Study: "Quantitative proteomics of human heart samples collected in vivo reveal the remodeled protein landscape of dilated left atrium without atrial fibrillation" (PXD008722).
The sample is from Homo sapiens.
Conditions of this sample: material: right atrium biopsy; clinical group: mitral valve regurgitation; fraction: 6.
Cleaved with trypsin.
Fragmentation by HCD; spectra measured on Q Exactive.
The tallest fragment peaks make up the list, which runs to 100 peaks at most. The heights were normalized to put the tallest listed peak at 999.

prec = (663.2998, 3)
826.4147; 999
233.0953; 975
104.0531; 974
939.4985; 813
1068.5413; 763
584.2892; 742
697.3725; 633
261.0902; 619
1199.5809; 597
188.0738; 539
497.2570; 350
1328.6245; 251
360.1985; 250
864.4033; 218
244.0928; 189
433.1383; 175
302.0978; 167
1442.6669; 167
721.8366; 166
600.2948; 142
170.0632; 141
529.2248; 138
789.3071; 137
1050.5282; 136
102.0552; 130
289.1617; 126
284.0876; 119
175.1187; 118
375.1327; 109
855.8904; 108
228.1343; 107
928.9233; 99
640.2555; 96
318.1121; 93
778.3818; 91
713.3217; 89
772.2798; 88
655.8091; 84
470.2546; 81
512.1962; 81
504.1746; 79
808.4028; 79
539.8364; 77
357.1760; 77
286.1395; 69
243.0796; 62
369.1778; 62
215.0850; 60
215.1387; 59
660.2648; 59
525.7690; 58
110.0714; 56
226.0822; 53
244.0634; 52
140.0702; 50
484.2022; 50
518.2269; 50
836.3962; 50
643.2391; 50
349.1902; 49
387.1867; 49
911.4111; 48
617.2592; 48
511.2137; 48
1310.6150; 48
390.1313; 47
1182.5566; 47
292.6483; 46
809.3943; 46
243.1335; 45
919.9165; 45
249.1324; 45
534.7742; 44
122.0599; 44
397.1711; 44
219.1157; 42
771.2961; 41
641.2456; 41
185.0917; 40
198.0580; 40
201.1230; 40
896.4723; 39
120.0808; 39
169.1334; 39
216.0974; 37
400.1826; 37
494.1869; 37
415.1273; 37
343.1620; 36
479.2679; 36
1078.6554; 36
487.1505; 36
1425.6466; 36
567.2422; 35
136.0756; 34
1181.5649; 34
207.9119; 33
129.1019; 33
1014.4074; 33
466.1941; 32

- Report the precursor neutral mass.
  1986.878 Da, calculated as (m/z − 1.00728) × 3.

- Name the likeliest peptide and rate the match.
  MEGDLNEMEIQ[Deamidated]LSHANR [confident]

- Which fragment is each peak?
    826.41 y7
  233.10 a2
  104.05 immonium M
  939.50 y8
  1068.54 y9
  584.29 y5
  697.37 y6
  261.09 b2
  1199.58 y10
  497.26 y4
  1328.62 y11
  360.20 y3
  864.40 y15²⁺
  244.09 internal-NE
  433.14 b4
  302.10 internal-EGD
  1442.67 y12
  721.84 y12²⁺
  600.29 y10²⁺
  789.31 b7
  1050.53 y9-H2O
  102.06 immonium E
  289.16 y2
  284.09 internal-EGD-H2O
  175.12 y1
  375.13 internal-NEM
  855.89 y15-NH3²⁺
  228.13 internal-LN
  928.92 y16²⁺
  318.11 b3
  778.38 y13²⁺
  713.32 y12-NH3²⁺
  772.28 b7-NH3
  655.81 y11-H2O²⁺
  470.25 y8²⁺
  504.17 internal-NEME
  808.40 y7-H2O
  357.18 internal-LNE
  286.14 internal-GDL
  243.08 b2-H2O
  215.14 internal-EI-CO
  660.26 b6
  525.77 y9-H2O²⁺
  110.07 immonium H
  226.08 internal-NE-H2O
  643.24 b6-NH3
  349.19 y6²⁺
  1310.62 y11-H2O
  390.13 internal-EME
  1182.56 y10-NH3
  292.65 y5²⁺
  809.39 y7-NH3
  243.13 internal-EI
  919.92 y16-H2O²⁺
  249.13 y4²⁺
  534.77 y9²⁺
  771.30 b7-H2O
  201.12 internal-LS
  216.10 internal-NE-CO
  400.18 internal-GDLN
  415.13 b4-H2O
  343.16 internal-DLN
  1425.65 y12-NH3
  1181.56 y10-H2O

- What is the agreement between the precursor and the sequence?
  The calculated m/z is 663.2998, so the error is 0.0 ppm.

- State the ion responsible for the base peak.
  m/z 826.4147 is assigned as y7, that is, the last 7 residues (QLSHANR), charge 1+.

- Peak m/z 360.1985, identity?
  mz=360.1985; ion=y3; description=the last 3 residues (ANR), charge 1+